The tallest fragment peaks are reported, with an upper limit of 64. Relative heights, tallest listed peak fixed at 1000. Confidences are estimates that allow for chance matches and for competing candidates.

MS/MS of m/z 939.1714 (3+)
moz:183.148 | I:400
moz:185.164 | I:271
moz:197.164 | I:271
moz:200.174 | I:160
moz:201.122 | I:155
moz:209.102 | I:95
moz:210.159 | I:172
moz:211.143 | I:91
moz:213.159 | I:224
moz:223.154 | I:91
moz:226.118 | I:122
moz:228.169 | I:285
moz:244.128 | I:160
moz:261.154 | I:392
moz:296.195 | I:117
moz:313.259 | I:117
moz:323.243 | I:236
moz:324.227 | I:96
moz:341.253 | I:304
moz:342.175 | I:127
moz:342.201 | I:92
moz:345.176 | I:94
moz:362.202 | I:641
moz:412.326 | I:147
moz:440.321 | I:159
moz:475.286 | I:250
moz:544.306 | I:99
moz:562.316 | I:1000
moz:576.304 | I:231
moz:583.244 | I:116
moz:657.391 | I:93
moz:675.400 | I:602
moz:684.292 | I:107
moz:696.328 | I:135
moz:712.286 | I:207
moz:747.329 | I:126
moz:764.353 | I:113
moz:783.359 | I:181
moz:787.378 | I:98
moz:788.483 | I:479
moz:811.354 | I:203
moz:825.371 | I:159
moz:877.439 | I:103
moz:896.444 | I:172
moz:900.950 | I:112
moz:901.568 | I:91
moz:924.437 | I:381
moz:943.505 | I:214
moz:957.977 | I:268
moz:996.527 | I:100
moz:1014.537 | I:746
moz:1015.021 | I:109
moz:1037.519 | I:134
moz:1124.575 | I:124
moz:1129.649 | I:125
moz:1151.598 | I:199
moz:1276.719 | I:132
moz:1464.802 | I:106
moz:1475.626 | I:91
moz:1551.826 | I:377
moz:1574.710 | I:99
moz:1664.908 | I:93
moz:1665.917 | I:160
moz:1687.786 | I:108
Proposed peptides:
1) KVIVESTGEAHISSTFNNIIISLTNK (high)
Molecular formula: C124H207N33O41; Calculated mass: 2814.5127 Da; Mass error: -7.2 ppm; Bonds covered: 18 of 25; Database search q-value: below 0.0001; Species: Flavobacterium johnsoniae; Measured neutral mass: 2814.492 Da; Order not fixed by the main ion series: K1-V2, E5-E9, S14-T15, N25-K26
Marked peaks:
moz:183.148 | I:400 | annotation:unassigned
moz:185.164 | I:271 | annotation:int. VI-CO
moz:197.164 | I:271 | annotation:unassigned
moz:200.174 | I:160 | annotation:a2
moz:201.122 | I:155 | annotation:int. IS
moz:209.102 | I:95 | annotation:int. AH
moz:210.159 | I:172 | annotation:b2-H2O
moz:211.143 | I:91 | annotation:b2-NH3
moz:213.159 | I:224 | annotation:int. VI
moz:223.154 | I:91 | annotation:unassigned
moz:226.118 | I:122 | annotation:unassigned
moz:228.169 | I:285 | annotation:b2
moz:244.128 | I:160 | annotation:y2-NH3
moz:261.154 | I:392 | annotation:y2
moz:296.195 | I:117 | annotation:unassigned
moz:313.259 | I:117 | annotation:a3
moz:323.243 | I:236 | annotation:b3-H2O
moz:324.227 | I:96 | annotation:b3-NH3
moz:341.253 | I:304 | annotation:b3
moz:342.175 | I:127 | annotation:int. NNI
moz:342.201 | I:92 | annotation:int. IVE
moz:345.176 | I:94 | annotation:y3-NH3
moz:362.202 | I:641 | annotation:y3
moz:412.326 | I:147 | annotation:a4
moz:440.321 | I:159 | annotation:b4
moz:475.286 | I:250 | annotation:y4
moz:544.306 | I:99 | annotation:y5-H2O
moz:562.316 | I:1000 | annotation:y5
moz:576.304 | I:231 | annotation:b11 2+
moz:583.244 | I:116 | annotation:unassigned
moz:657.391 | I:93 | annotation:y6-H2O
moz:675.400 | I:602 | annotation:y6
moz:684.292 | I:107 | annotation:unassigned
moz:696.328 | I:135 | annotation:unassigned
moz:712.286 | I:207 | annotation:unassigned
moz:747.329 | I:126 | annotation:unassigned
moz:764.353 | I:113 | annotation:unassigned
moz:783.359 | I:181 | annotation:unassigned
moz:787.378 | I:98 | annotation:unassigned
moz:788.483 | I:479 | annotation:y7
moz:811.354 | I:203 | annotation:unassigned
moz:825.371 | I:159 | annotation:unassigned
moz:877.439 | I:103 | annotation:unassigned
moz:896.444 | I:172 | annotation:unassigned
moz:900.950 | I:112 | annotation:b17 2+
moz:901.568 | I:91 | annotation:y8
moz:924.437 | I:381 | annotation:unassigned
moz:943.505 | I:214 | annotation:b9
moz:957.977 | I:268 | annotation:b18 2+
moz:996.527 | I:100 | annotation:b10-H2O
moz:1014.537 | I:746 | annotation:b10
moz:1015.021 | I:109 | annotation:unassigned
moz:1037.519 | I:134 | annotation:unassigned
moz:1124.575 | I:124 | annotation:unassigned
moz:1129.649 | I:125 | annotation:y10
moz:1151.598 | I:199 | annotation:b11
moz:1276.719 | I:132 | annotation:y11
moz:1464.802 | I:106 | annotation:y13
moz:1475.626 | I:91 | annotation:unassigned
moz:1551.826 | I:377 | annotation:y14
moz:1574.710 | I:99 | annotation:unassigned
moz:1664.908 | I:93 | annotation:y15
moz:1665.917 | I:160 | annotation:y15 isotope
moz:1687.786 | I:108 | annotation:unassigned

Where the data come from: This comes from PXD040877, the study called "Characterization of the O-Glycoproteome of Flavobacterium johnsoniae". The biological material was derived from Flavobacterium johnsoniae UW101. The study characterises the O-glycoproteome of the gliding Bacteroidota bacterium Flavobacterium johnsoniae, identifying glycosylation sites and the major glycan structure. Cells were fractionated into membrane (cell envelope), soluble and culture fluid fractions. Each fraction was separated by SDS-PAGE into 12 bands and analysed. Sample conditions: strain: UW101; material: soluble fraction; extract: SDS-PAGE gel bands, trypsin digest. The digestion used trypsin. Spectra from Orbitrap Fusion Lumos.